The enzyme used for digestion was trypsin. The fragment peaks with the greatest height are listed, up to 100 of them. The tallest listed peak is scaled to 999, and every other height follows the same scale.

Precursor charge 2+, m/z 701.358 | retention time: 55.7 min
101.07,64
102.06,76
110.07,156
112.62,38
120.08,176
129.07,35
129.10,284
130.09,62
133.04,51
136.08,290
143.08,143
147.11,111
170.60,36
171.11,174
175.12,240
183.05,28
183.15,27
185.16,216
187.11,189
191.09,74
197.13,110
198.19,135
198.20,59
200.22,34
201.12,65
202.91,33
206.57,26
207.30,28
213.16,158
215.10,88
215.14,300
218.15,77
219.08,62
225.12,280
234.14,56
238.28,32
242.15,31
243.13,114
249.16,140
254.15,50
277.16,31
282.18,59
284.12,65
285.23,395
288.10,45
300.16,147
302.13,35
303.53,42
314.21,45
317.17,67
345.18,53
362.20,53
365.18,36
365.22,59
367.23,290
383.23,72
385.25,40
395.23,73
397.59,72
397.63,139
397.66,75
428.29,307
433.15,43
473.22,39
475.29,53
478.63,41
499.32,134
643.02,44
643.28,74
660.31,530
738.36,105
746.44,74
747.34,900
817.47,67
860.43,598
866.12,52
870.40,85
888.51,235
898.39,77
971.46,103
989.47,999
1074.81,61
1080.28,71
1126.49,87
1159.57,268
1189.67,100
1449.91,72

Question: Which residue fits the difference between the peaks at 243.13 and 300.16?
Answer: The residue matching the gap of 57.03 is glycine (G), residue mass 57.02.

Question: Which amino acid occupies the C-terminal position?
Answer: It is arginine (R).

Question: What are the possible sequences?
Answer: ELGIEISPIC(+57.02)DR (99%)

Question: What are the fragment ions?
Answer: {"a1": 102.06, "immonium C(cam)": 133.04, "int(LG)": 171.11, "y1": 175.12, "int(IS)": 201.12, "a2": 215.14, "b2-H2O": 225.12, "b2": 243.13, "b3": 300.16, "b4-H2O": 395.23, "y3-NH3": 433.15, "y5-NH3": 643.28, "y5": 660.31, "y6": 747.34, "y7": 860.43, "y8-H2O": 971.46, "y8": 989.47, "y10": 1159.57}

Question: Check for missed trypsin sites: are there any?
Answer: No missed sites.